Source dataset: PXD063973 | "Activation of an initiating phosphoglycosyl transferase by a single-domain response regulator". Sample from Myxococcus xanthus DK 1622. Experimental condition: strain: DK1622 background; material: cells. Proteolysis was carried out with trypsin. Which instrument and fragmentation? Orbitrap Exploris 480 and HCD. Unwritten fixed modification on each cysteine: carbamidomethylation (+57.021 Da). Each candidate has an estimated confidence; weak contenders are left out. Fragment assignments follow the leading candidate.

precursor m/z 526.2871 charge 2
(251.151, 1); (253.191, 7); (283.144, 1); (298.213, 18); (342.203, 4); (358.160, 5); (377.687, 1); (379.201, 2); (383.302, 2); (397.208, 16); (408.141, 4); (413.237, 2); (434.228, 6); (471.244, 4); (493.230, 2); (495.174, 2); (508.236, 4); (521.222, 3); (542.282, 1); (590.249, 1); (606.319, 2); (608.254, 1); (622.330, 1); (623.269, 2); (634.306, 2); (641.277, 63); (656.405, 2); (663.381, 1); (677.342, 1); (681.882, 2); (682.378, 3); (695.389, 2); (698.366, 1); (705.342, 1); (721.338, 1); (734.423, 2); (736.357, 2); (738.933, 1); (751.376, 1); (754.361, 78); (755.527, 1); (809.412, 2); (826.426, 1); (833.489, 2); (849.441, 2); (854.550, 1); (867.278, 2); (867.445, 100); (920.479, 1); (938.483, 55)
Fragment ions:
397.21: y3
641.28: y5
754.36: y6
377.69: y6^2
867.45: y7
434.23: y7^2
938.48: y8
298.21: b3
379.20: y3-18
508.24: y4-18
623.27: y5-18
736.36: y6-18
849.44: y7-18
920.48: y8-18
342.20: int(LLD)
358.16: int(LDE)
408.14: int(DEY)
413.24: int(ALLD)
471.24: int(LLDE)
495.17: int(DEYS)
521.22: int(LDEY)
Call: LALLDEYSK, 99%
Modifications: none
Chemical formula: C48H78N10O16
Monoisotopic mass: 1050.5597 Da
Precursor mass error: -0.1 ppm
Bond coverage: 5 of 8
Measured neutral mass: 1050.560 Da